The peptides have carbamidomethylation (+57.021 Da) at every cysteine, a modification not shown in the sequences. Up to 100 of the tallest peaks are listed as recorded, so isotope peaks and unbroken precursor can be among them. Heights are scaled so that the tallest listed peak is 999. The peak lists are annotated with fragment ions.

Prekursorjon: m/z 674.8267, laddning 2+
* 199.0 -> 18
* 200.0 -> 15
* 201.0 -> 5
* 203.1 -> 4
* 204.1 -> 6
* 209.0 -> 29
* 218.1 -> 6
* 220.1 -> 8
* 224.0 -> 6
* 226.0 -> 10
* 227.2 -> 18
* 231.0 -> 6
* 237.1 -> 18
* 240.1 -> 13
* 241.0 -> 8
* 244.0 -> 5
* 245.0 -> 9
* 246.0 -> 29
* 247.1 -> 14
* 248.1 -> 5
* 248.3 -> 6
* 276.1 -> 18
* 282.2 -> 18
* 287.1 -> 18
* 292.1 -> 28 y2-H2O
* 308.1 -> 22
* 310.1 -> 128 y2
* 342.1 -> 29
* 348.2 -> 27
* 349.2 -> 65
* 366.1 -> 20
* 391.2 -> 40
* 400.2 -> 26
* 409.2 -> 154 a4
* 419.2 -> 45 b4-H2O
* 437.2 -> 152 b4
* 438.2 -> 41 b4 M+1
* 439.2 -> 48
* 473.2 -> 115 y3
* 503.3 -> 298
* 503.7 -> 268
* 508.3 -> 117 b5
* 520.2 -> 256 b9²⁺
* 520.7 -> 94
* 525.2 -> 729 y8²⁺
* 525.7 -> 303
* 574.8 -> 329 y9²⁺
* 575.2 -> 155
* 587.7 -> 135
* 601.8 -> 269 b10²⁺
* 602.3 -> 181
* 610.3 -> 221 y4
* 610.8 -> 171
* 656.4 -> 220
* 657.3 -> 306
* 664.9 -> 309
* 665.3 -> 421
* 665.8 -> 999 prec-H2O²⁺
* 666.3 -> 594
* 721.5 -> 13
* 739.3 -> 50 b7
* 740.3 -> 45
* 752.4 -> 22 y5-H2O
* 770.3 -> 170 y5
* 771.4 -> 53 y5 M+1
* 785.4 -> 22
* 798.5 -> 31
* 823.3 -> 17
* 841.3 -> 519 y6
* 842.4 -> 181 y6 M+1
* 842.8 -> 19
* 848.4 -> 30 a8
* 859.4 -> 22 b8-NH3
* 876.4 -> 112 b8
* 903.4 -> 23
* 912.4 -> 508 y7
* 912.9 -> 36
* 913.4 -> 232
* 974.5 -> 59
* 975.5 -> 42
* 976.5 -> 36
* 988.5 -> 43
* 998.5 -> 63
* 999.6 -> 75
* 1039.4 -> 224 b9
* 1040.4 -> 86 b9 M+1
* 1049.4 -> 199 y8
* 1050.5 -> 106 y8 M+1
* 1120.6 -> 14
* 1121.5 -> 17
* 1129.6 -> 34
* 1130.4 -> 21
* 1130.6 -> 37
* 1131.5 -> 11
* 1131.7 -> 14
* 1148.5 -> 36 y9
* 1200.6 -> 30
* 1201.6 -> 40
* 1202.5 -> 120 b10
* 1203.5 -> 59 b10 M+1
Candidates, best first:
  VTVHAACHYYK 99%
Modified residues: only the fixed ones
Calculated mass: 1347.6394 Da
Cleavages seen: 9 of 10
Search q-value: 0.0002
Neutral mass: 1347.639 Da
Order not shown by the fragments: V1-T2

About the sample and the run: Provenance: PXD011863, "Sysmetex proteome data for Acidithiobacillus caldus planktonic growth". The sample analysed here came from Acidithiobacillus caldus. Recorded for this sample: material: planktonic cells. Proteins were cut into peptides with trypsin. The instrument used was LTQ Orbitrap Elite. Fragment m/z values are accurate only to about 0.5.